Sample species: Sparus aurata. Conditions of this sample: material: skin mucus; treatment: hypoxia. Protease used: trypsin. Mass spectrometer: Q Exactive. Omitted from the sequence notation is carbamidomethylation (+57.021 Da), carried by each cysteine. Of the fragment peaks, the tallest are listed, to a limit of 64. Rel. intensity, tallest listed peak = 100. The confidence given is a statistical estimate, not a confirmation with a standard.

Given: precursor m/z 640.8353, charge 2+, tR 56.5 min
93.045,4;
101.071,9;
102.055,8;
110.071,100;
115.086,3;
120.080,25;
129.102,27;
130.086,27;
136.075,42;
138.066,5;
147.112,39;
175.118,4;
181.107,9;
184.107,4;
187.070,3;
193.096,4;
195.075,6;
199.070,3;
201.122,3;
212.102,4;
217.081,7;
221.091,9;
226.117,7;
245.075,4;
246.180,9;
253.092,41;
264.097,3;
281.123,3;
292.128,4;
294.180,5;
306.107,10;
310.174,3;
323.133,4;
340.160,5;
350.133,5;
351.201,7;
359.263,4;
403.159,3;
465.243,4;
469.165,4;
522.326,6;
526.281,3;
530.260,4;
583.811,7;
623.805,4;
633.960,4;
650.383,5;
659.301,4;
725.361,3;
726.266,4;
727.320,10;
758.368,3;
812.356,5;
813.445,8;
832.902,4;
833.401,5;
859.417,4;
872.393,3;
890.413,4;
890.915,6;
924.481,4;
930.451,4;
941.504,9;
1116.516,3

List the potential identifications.
1) NPQQYQYLVK: 99%

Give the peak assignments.
147.112 y1 | 246.180 y2 | 359.263 y3 | 522.326 y4 | 650.383 y5 | 813.445 y6 | 941.504 y7 | 583.811 y9 2+ | 212.102 b2 | 340.160 b3 | 129.102 y1-H2O | 130.086 y1-NH3 | 924.481 y7-NH3 | 195.075 b2-NH3 | 323.133 b3-NH3 | 184.107 a2 | 101.071 Imm-Q | 136.075 Imm-Y

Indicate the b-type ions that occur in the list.
b2 and b3.

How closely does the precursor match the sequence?
Calc. m/z 640.8353, error 0.0 ppm.

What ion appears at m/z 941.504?
Assignment for m/z 941.504: y7, i.e. the last 7 residues (QYQYLVK), charge 1+.

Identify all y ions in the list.
y1, y2, y3, y4, y5, y6, y7 and y9.